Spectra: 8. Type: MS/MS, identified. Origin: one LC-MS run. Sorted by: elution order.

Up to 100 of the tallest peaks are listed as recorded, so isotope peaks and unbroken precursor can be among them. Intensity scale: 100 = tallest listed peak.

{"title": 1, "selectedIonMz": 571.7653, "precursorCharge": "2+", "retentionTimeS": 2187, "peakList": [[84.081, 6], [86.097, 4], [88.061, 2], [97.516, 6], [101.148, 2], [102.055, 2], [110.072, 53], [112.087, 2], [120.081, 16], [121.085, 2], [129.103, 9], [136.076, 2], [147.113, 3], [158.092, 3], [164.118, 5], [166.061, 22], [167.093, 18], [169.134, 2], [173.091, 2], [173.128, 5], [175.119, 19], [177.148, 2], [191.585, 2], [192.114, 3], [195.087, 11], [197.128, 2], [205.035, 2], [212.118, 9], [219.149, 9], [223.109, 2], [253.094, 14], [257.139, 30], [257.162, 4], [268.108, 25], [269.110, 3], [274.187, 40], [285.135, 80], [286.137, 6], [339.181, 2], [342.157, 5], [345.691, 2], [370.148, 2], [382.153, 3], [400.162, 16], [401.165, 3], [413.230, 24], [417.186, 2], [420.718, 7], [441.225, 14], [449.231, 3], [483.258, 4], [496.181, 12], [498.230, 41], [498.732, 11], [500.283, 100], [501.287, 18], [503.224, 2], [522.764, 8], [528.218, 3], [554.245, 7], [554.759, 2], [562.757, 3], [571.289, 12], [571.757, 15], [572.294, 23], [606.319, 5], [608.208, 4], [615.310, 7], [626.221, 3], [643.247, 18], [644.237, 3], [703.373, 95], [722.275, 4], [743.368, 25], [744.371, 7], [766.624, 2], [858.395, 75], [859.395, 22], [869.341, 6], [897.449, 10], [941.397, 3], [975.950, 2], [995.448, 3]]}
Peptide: FHDQDPEVR
How sure: 99%
Error: +0.7 ppm
Matched intensity: 61%
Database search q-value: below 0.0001
Order not fixed by the main ion series: P6-E7
Fragment annotation: 500.283 [y_4]; 285.135 [b_2]; 858.395 [y_7]; 110.072 [immonium H]; 498.230 [y_8^2]; 274.187 [y_2]; 257.139 [a_2]; 743.368 [y_6]; 859.395 [y_7 isotope]; 175.119 [y_1]; 643.247 [b_5]; 501.287 [y_4 isotope]; 400.162 [b_3]; 120.081 [immonium F]; 253.094 [internal-HD]; 496.181 [internal-HDQD]; 498.732 [y_8^2 isotope]; 615.310 [y_5]; 744.371 [y_6 isotope]; 286.137 [b_2 isotope]; 869.341 [b_7]; 483.258 [y_4-NH3]; 257.162 [y_2-NH3]; 382.153 [b_3-H2O]; 528.218 [b_4]; 995.448 [y_8]; 158.092 [y_1-NH3]; 626.221 [b_5-NH3]; 562.757 [p-H2O^2]; 401.165 [b_3 isotope]; 112.087 [immonium R-NH3]; 121.085 [immonium F isotope]; 102.055 [immonium E]
Looks chimeric with: VFGHPASTATR, charge 2, m/z 572.30; its peaks: 441.225 [b_4]; 606.319 [y_6]; 703.373 [y_7]; 897.449 [y_9]

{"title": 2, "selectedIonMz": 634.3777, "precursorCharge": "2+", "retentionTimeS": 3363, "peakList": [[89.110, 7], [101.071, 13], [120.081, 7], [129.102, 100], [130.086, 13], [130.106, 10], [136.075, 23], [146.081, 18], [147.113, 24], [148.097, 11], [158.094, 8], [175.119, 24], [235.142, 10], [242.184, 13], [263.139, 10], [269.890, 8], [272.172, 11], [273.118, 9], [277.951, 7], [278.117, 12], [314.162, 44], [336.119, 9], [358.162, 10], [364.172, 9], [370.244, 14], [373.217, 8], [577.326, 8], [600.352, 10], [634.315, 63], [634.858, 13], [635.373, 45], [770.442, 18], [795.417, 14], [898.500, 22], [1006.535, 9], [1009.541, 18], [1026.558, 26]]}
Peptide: IKQQGLNITPR
How sure: 99%
Error: +0.0 ppm
Matched intensity: 27%
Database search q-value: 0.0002
Order not fixed by the main ion series: I1-K2, G5-L6, N7-I8
Fragment annotation: 1026.558 [y_9]; 175.119 [y_1]; 898.500 [y_8]; 770.442 [y_7]; 1009.541 [y_9-NH3]; 370.244 [b_3]; 101.071 [immonium Q]; 242.184 [b_2]; 272.172 [y_2]; 600.352 [y_5]; 373.217 [y_3]; 158.094 [y_1-NH3]

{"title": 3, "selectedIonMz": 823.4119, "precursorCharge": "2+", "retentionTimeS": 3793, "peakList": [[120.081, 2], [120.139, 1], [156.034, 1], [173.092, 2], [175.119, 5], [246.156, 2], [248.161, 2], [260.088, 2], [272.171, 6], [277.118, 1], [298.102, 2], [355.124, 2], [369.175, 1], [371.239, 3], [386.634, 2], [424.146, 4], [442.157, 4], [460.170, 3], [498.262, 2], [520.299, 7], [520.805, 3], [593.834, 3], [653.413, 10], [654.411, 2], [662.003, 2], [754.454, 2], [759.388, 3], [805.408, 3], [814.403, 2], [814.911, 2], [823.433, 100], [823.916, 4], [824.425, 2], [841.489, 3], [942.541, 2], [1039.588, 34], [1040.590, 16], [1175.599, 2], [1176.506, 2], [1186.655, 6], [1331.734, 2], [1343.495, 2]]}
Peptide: EADGSFPTSTPGKVPR
How sure: 99%
Error: -0.9 ppm
Matched intensity: 47%
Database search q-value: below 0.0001
Order not fixed by the main ion series: E1-S5, P11-K13
Fragment annotation: 1039.588 [y_10]; 1040.590 [y_10 isotope]; 653.413 [y_6]; 520.299 [y_10^2]; 272.171 [y_2]; 1186.655 [y_11]; 175.119 [y_1]; 442.157 [b_5-H2O]; 841.489 [y_8]; 520.805 [y_10^2 isotope]; 371.239 [y_3]; 460.170 [b_5]; 593.834 [y_11^2]; 814.403 [p-H2O^2]; 754.454 [y_7]; 654.411 [y_6 isotope]; 814.911 [p-H2O^2 isotope]; 942.541 [y_9]; 298.102 [b_3-H2O]; 173.092 [a_2]; 355.124 [b_4-H2O]; 260.088 [internal-DGS]; 120.081 [immonium F]

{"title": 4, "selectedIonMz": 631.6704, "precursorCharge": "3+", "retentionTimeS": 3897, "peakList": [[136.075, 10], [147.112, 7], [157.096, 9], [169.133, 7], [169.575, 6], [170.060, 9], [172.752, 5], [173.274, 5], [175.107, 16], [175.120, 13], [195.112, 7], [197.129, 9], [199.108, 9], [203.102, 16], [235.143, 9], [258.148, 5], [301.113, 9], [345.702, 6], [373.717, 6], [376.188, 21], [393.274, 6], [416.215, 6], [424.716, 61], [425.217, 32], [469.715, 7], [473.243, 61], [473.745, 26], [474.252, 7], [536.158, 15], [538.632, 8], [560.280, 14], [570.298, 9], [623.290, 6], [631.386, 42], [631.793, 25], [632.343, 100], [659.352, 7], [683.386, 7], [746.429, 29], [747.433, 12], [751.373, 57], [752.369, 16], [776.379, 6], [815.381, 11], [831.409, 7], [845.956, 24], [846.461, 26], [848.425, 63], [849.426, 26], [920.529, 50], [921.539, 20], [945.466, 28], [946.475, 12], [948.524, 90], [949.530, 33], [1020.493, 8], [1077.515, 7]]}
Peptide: TTPNRLPPAPPPTGSAYR
How sure: 90%
Error: -0.6 ppm
Matched intensity: 59%
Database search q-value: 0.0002
Order not fixed by the main ion series: P3-R5, P7-A9, P12-Y17
Fragment annotation: 948.524 [b_9]; 848.425 [y_8]; 473.243 [y_9^2]; 424.716 [y_8^2]; 751.373 [y_7]; 920.529 [a_9]; 949.530 [b_9 isotope]; 425.217 [y_8^2 isotope]; 849.426 [y_8 isotope]; 846.461 [y_16^2 isotope]; 473.745 [y_9^2 isotope]; 845.956 [y_16^2]; 376.188 [y_7^2]; 921.539 [a_9 isotope]; 203.102 [b_2]; 175.107 [a_2]; 175.120 [y_1]; 136.075 [immonium Y]; 570.298 [b_5]; 199.108 [internal-TP]; 683.386 [b_6]; 195.112 [internal-PP]

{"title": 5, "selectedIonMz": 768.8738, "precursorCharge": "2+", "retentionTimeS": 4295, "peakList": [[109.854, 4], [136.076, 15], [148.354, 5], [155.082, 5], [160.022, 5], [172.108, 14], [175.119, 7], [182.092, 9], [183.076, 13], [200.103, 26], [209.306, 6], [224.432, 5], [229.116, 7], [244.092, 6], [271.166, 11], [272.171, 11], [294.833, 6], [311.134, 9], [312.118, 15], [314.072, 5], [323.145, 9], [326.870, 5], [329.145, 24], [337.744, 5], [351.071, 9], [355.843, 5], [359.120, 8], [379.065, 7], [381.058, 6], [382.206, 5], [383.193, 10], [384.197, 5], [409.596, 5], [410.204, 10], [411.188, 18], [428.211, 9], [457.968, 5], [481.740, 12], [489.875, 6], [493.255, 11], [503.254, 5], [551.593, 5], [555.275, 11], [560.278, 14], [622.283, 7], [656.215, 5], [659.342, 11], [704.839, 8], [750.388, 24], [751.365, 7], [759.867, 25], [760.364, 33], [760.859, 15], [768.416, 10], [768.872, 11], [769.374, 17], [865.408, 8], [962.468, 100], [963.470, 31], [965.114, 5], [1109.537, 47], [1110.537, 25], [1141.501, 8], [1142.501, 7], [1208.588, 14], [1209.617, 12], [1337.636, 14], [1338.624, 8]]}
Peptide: QAEVFPDKENFGR
How sure: 99%
Error: -2.5 ppm
Matched intensity: 70%
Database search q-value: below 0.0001
Order not fixed by the main ion series: N10-G12
Fragment annotation: 962.468 [y_8]; 1109.537 [y_9]; 760.364 [p-NH3^2]; 963.470 [y_8 isotope]; 200.103 [b_2]; 759.867 [p-H2O^2]; 1110.537 [y_9 isotope]; 750.388 [y_6]; 329.145 [b_3]; 411.188 [b_4-NH3]; 769.374 [p^2 isotope]; 312.118 [b_3-NH3]; 760.859 [p-NH3^2 isotope]; 1208.588 [y_10]; 1337.636 [y_11]; 172.108 [a_2]; 183.076 [b_2-NH3]; 481.740 [y_8^2]; 768.872 [p^2]; 493.255 [y_4]; 555.275 [y_9^2]; 410.204 [b_4-H2O]; 428.211 [b_4]; 311.134 [b_3-H2O]; 182.092 [b_2-H2O]; 704.839 [y_12^2]; 1141.501 [b_10-NH3]; 865.408 [y_7]; 1142.501 [b_10-NH3 isotope]; 175.119 [y_1]; 622.283 [y_5]; 229.116 [internal-EV]; 244.092 [internal-EN]

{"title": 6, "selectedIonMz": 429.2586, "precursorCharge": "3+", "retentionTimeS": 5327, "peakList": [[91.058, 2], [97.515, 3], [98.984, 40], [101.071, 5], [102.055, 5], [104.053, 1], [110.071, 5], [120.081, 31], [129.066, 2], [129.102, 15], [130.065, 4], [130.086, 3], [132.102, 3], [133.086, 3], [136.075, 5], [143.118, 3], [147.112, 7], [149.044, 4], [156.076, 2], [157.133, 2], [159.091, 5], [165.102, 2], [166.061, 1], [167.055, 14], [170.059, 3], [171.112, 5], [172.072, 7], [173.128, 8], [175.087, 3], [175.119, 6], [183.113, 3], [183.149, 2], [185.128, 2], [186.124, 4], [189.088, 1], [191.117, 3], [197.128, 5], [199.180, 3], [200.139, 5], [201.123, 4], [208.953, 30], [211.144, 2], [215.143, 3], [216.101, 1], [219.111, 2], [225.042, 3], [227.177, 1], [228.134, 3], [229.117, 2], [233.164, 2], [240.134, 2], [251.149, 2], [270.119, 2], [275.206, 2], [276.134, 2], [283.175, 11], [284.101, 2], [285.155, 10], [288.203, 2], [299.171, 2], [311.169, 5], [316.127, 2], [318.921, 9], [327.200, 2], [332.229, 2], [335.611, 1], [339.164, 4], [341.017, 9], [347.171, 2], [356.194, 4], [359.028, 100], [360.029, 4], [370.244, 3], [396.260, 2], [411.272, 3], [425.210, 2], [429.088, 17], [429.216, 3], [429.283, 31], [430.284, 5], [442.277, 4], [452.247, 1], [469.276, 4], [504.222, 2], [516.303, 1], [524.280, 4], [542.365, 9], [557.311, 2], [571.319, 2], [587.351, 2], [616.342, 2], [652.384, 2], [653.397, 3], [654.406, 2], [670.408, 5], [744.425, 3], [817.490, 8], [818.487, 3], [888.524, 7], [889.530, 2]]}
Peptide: LGNLAFQLPGKK
How sure: 99%
Error: -1.1 ppm
Matched intensity: 22%
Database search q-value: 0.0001
Order not fixed by the main ion series: L1-G2
Fragment annotation: 120.081 [immonium F]; 129.102 [y_1-H2O]; 285.155 [b_3]; 542.365 [y_5]; 817.490 [y_7]; 147.112 [y_1]; 888.524 [y_8]; 101.071 [immonium Q]; 171.112 [b_2]; 469.276 [b_5]; 411.272 [y_4-H2O]; 130.086 [y_1-NH3]; 215.143 [y_4^2]; 143.118 [a_2]; 818.487 [y_7 isotope]; 653.397 [y_6-NH3]; 275.206 [y_2]; 616.342 [b_6]; 327.200 [y_6-NH3^2]; 332.229 [y_3]; 654.406 [y_6-NH3 isotope]; 889.530 [y_8 isotope]; 452.247 [b_5-NH3]

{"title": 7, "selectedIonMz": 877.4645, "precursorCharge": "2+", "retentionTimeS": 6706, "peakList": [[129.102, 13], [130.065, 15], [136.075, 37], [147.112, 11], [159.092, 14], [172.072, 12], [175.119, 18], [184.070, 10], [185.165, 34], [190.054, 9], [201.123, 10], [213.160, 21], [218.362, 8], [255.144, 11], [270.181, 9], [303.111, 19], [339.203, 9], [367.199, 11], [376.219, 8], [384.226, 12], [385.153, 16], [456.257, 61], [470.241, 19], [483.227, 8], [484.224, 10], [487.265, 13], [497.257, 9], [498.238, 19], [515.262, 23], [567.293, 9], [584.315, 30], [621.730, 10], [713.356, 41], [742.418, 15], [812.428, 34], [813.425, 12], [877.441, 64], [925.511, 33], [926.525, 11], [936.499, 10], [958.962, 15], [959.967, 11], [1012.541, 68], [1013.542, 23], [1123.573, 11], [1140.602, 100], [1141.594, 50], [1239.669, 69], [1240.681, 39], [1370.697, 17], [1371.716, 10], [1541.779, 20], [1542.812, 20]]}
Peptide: VLGNMVQSLVEQPSPR
How sure: 99%
Error: -2.7 ppm
Matched intensity: 64%
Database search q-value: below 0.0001
Order not fixed by the main ion series: V1-L2, P13-P15
Fragment annotation: 1140.602 [y_10]; 1239.669 [y_11]; 1012.541 [y_9]; 456.257 [y_4]; 713.356 [y_6]; 1240.681 [y_11 isotope]; 812.428 [y_7]; 185.165 [a_2]; 925.511 [y_8]; 584.315 [y_5]; 1013.542 [y_9 isotope]; 515.262 [b_5]; 213.160 [b_2]; 1541.779 [y_14]; 303.111 [internal-GNM]; 498.238 [b_5-NH3]; 175.119 [y_1]; 384.226 [b_4]; 172.072 [internal-GN]; 813.425 [y_7 isotope]; 1123.573 [y_10-NH3]; 255.144 [y_2-NH3]; 367.199 [b_4-NH3]; 201.123 [internal-SL]; 567.293 [y_5-NH3]; 270.181 [b_3]; 497.257 [b_5-H2O]

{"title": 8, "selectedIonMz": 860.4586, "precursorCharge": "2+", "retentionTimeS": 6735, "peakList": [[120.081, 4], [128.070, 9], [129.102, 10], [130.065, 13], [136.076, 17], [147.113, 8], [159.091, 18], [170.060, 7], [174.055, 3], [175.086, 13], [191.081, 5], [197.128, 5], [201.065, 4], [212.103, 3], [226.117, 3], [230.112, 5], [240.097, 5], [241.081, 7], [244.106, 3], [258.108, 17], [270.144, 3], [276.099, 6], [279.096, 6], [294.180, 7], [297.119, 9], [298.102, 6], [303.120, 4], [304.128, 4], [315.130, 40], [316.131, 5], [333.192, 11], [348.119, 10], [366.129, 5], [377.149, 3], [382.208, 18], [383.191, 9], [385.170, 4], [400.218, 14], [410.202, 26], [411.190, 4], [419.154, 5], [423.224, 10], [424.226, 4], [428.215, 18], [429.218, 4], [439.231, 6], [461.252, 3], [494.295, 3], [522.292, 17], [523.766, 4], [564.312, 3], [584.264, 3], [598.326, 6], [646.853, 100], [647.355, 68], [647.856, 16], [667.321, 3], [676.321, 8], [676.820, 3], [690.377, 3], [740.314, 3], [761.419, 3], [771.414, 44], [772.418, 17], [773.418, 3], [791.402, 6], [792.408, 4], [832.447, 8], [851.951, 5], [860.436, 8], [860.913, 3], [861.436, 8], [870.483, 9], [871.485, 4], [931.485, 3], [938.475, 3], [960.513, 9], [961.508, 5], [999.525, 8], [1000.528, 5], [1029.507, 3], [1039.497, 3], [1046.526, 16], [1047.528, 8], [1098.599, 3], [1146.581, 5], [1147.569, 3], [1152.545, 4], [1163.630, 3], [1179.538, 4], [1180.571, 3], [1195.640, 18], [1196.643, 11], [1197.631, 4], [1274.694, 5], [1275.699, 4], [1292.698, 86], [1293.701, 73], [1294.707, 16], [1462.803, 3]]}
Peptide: QEGLPPVEVPAAAQWK
How sure: 99%
Error: +2.0 ppm
Matched intensity: 71%
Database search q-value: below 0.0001
Order not fixed by the main ion series: Q1-E2, P10-A13
Fragment annotation: 646.853 [y_12^2]; 1292.698 [y_12]; 1293.701 [y_12 isotope]; 647.355 [y_12^2 isotope]; 771.414 [y_7]; 315.130 [b_3]; 410.202 [b_4-H2O]; 428.215 [b_4]; 159.091 [immonium W]; 1195.640 [y_11]; 522.292 [internal-PPVEV]; 258.108 [b_2]; 772.418 [y_7 isotope]; 1294.707 [y_12 2nd isotope]; 647.856 [y_12^2 2nd isotope]; 400.218 [a_4]; 1196.643 [y_11 isotope]; 333.192 [y_2]; 423.224 [internal-PPVE]; 129.102 [y_1-H2O]; 870.483 [y_8]; 297.119 [b_3-H2O]; 147.113 [y_1]; 999.525 [y_9]; 294.180 [internal-PPV]; 241.081 [b_2-NH3]; 439.231 [internal-PAAAQ]; 598.326 [y_11^2]; 298.102 [b_3-NH3]; 240.097 [b_2-H2O]; 230.112 [a_2]; 1274.694 [y_12-H2O]; 1000.528 [y_9 isotope]; 316.131 [b_3 isotope]; 197.128 [internal-PV]; 424.226 [internal-PPVE isotope]; 429.218 [b_4 isotope]; 411.190 [b_4-NH3]; 1275.699 [y_12-H2O isotope]; 871.485 [y_8 isotope]; 1462.803 [y_14]; 1098.599 [y_10]; 773.418 [y_7 2nd isotope]; 461.252 [y_3]; 931.485 [b_9-H2O]

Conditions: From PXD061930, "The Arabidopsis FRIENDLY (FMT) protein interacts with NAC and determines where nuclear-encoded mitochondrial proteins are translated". Species sampled: Arabidopsis thaliana. The study asks which proteins are near the Arabidopsis FRIENDLY (FMT) protein during translation, using TurboID proximity labelling. Seedlings expressing Turbo-FMT or the Turbo-YFP control were labelled with biotin, with or without prior cycloheximide to block translation. Biotinylated proteins were purified and identified by LC-MS/MS. Recorded for this sample: material: seedlings; time: 8 days growth, 6 h biotin labelling; medium: liquid medium; extract: streptavidin-purified biotinylated proteins, on-bead trypsin digest. The digest was prepared with trypsin. The measurements were made on Q Exactive Plus.